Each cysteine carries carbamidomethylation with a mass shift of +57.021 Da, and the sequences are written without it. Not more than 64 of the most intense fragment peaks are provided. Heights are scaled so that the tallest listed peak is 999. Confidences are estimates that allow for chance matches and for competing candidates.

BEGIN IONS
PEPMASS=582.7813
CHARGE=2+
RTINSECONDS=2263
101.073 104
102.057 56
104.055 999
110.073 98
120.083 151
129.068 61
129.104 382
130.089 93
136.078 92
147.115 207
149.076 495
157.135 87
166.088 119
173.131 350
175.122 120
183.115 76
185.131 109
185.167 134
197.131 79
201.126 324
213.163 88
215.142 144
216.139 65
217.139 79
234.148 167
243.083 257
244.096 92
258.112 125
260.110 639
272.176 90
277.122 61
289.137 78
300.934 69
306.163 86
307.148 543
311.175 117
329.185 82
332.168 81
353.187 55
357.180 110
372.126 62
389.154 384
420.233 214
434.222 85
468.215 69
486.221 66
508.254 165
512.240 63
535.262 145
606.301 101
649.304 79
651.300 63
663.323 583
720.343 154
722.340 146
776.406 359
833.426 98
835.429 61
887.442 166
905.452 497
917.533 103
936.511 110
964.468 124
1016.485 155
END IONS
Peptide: MQELGADICK
Confidence: 99%
Modifications: only the fixed ones
Elemental formula: C47H81N13O17S2
Theoretical neutral mass: 1163.5315 Da
Precursor mass error: +14.2 ppm
Share of listed intensity explained: 59%
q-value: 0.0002
Residues the ladder does not order: M1-Q2
What each peak is: imm(Q) 101.073; imm(E) 102.057; imm(M) 104.055; int(GA) 129.068; y1-H2O 129.104; y1-NH3 130.089; y1 147.115; b2-NH3 243.083; int(GAD) 244.096; int(QE) 258.112; b2 260.110; y2-H2O 289.137; y2 307.148; y6^2 332.168; int(LGAD) 357.180; b3-NH3 372.126; b3 389.154; y3 420.233; y9-H2O^2 508.254; y4 535.262; y5 606.301; y6 663.323; y7 776.406; y8-H2O 887.442; y8 905.452; y9-NH3 1016.485

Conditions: Recorded for this sample: material: bacterial cells; medium: meat simulation medium; time: exponential growth phase. Cleaved with trypsin. Acquired on Q Exactive HF-X with HCD.